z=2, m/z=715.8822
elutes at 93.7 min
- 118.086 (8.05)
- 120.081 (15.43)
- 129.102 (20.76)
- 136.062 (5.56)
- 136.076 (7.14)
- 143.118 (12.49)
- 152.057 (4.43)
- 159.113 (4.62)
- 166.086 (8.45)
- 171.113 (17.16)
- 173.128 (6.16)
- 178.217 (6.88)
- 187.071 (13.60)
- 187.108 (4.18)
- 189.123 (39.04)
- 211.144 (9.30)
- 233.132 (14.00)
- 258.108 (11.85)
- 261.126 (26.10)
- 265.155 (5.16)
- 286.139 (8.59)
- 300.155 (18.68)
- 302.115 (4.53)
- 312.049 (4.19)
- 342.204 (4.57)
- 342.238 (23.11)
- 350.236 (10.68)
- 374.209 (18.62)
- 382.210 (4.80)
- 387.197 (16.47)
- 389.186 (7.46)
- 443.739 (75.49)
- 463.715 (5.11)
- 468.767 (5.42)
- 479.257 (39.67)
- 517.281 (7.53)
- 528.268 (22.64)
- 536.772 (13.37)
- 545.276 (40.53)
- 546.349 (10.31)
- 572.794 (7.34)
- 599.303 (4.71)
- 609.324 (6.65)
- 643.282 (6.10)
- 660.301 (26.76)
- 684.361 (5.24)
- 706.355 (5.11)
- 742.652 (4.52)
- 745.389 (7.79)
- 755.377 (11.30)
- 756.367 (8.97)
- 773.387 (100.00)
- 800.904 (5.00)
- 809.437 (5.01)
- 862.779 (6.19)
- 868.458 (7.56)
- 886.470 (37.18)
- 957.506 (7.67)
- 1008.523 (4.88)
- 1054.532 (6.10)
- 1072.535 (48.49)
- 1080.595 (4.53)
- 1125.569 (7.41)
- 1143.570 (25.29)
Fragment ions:
mz,ion
118.086,y1+
171.113,y2-H2O+
187.071,internal AD
189.123,y2+
233.132,a2+
258.108,internal ADA
261.126,b2+
286.139,internal DAV
300.155,internal LAD
342.204,internal DLL
382.210,b4-CH4SO+
389.186,b3+
517.281,a5+
545.276,b5+
643.282,b6-NH3+
660.301,b6+
745.389,a7+
755.377,b7-H2O+
756.367,b7-NH3+
773.387,b7+
868.458,b8-H2O+
886.470,b8+
957.506,b9+
1054.532,b10-H2O+
1072.535,b10+
1125.569,b11-H2O+
1143.570,b11+
Best hit: M(ox)LQGVDLLADAVAV [0.99]
Bond coverage: 11 of 13 | Protein's organism: Homo sapiens | Neutral mass: 1429.750 Da | Order taken from the database: M1-L2, G4-V5

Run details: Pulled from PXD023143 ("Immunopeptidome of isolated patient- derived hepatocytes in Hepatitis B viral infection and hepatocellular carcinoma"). The specimen is from Homo sapiens. Sample conditions: extract: HLA-I bound peptides (immunoprecipitation). The analysis was done without digesting the sample with a protease. MS2 spectra: HCD, acquired on Orbitrap Fusion Lumos.